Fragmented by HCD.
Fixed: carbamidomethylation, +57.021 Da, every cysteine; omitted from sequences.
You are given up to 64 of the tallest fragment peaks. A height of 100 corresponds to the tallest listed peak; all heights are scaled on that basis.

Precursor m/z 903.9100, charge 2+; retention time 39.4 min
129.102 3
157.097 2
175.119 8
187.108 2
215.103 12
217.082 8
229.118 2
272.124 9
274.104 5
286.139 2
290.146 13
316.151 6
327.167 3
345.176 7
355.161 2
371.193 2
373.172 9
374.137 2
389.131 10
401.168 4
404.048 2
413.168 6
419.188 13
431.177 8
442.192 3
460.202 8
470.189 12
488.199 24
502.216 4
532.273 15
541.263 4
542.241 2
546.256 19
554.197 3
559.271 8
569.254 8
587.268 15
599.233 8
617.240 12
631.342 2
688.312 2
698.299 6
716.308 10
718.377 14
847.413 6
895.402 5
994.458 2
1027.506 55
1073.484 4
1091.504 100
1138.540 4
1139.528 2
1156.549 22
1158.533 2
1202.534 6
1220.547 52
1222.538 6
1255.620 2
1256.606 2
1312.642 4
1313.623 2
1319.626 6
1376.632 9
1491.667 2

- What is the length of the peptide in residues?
  The peptide has 16 residues.

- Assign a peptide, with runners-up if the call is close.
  {"VDTDGVEPM(ox)ESVLEDR": "near certain"}

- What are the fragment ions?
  {"int. GV-CO": 129.102, "int. GV": 157.097, "y1": 175.119, "a2": 187.108, "b2": 215.103, "int. DT": 217.082, "int. VE": 229.118, "int. DGV": 272.124, "int. TDG": 274.104, "int. GVE": 286.139, "y2": 290.146, "b3": 316.151, "int. TDGV": 373.172, "int. EPM(ox)": 374.137, "int. DTDG": 389.131, "int. DGVE": 401.168, "b4-H2O": 413.168, "y3": 419.188, "b4": 431.177, "a5": 460.202, "b5-H2O": 470.189, "b5": 488.199, "y4": 532.273, "y9²⁺": 546.256, "a6": 559.271, "b6-H2O": 569.254, "b6": 587.268, "y5": 631.342, "a7": 688.312, "b7-H2O": 698.299, "b7": 716.308, "y6": 718.377, "y7": 847.413, "parent-NH3²⁺": 895.402, "y8": 994.458, "y9-CH4SO": 1027.506, "y9-H2O": 1073.484, "y9": 1091.504, "y10-CH4SO": 1156.549, "y10-H2O": 1202.534, "y10": 1220.547, "y11-CH4SO": 1255.620, "y12-CH4SO": 1312.642, "y11": 1319.626, "y12": 1376.632, "y13": 1491.667}

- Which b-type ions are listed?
  b2, b3, b4, b5, b6 and b7.

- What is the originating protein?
  Glutamyl-tRNA(Gln) amidotransferase subunit C, mitochondrial (GATC, O43716), residues 70 to 85.

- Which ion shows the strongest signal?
  The signal at m/z 1091.504 is annotated y9: the last 9 residues (PMESVLEDR), charge 1+.